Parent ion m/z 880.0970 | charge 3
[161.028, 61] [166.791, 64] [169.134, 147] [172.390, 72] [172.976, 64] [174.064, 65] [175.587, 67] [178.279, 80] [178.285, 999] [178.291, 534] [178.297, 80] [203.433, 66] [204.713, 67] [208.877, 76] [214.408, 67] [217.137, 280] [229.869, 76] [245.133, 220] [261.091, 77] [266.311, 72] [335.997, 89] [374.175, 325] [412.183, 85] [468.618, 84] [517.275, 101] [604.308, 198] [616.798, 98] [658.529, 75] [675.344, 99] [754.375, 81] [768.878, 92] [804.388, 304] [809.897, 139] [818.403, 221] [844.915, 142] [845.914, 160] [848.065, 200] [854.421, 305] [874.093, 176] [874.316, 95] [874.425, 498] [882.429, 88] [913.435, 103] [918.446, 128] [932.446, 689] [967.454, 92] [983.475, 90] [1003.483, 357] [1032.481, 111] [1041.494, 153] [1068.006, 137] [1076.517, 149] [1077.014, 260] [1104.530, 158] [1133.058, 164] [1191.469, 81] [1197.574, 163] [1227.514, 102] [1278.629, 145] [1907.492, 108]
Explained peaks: none made
Sequence: none found
Measured neutral mass: 2637.269 Da

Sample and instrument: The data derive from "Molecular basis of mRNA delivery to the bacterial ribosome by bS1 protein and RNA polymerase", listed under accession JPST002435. The sample under study is from Escherichia coli. Sample conditions: fraction: peptide SEC fraction 8. Enzymatic digestion was performed using trypsin. Spectra were acquired by HCD fragmentation; the instrument was Orbitrap Fusion Lumos.